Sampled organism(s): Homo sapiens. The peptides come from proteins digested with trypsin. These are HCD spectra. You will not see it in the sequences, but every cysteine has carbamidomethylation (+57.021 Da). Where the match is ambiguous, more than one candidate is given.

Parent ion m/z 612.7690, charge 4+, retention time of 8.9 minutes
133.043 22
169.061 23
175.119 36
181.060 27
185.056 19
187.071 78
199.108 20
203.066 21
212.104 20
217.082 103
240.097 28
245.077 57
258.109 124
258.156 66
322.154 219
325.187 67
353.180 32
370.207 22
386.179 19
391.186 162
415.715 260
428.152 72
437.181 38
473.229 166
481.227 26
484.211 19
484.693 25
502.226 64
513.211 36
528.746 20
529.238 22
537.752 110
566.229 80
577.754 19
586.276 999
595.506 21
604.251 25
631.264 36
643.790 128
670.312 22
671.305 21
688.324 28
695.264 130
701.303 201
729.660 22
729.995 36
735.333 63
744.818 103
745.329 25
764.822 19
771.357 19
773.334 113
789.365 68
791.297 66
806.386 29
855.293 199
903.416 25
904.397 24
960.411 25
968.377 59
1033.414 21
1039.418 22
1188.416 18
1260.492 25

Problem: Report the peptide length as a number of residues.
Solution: It contains 23 residues.

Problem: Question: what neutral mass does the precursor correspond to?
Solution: It comes to 2447.047 Da, via (m/z − 1.00728) × 4.

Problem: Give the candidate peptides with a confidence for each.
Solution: DETRVSTNGSDDPEDAGAGENRR - secure

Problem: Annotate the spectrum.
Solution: {"y11++": 586.276, "y8++": 415.715, "y13++": 701.303, "y9++": 473.229, "y11+++": 391.186, "y12++": 643.790, "int. AGE": 258.109, "y15++": 773.334, "y10++": 537.752, "a2": 217.082, "y14++": 744.818, "int. DA": 187.071, "b7": 789.365, "int. TR": 258.156, "b4": 502.226, "y21+++": 735.333, "b2": 245.077, "y1": 175.119, "b6": 688.324, "int. AGE-H2O": 240.097, "b12-NH3": 1260.492, "b8": 903.416, "b6-H2O": 670.312, "y10-NH3++": 529.238, "b6-NH3": 671.305, "int. SD": 203.066, "y10-H2O++": 528.746, "b7-H2O": 771.357, "int. SD-H2O": 185.056, "y15-NH3++": 764.822, "b4-H2O": 484.211}

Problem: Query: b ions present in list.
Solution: b2, b4, b6, b7 and b8.